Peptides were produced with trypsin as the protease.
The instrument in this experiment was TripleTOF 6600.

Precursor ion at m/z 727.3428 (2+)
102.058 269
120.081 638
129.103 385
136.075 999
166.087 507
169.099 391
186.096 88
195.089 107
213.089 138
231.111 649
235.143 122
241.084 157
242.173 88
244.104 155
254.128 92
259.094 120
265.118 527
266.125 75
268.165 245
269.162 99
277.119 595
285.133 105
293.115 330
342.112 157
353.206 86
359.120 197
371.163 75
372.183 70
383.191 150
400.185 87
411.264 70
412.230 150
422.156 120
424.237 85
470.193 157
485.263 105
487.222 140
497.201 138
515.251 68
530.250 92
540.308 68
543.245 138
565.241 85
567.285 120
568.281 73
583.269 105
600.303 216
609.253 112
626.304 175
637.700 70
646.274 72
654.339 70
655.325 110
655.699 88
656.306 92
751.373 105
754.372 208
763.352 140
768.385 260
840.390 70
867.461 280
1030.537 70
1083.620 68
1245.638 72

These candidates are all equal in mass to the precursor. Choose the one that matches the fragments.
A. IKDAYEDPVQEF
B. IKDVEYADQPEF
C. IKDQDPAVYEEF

C, that is, IKDQDPAVYEEF. Matches among the b and y ions: 1 for A, 1 for B and 6 for C.

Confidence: high, 99%
Explained peaks: 120.081 is imm(F), 136.075 is imm(Y), 166.087 is y1, 268.165 is int(PAV), 277.119 is y2-H2O, 359.120 is int(DQD), 383.191 is int(DPAV), 422.156 is int(YEE), 485.263 is b4, 583.269 is b5-NH3, 600.303 is b5, 751.373 is b7-NH3, 768.385 is b7, 867.461 is b8, 1030.537 is b9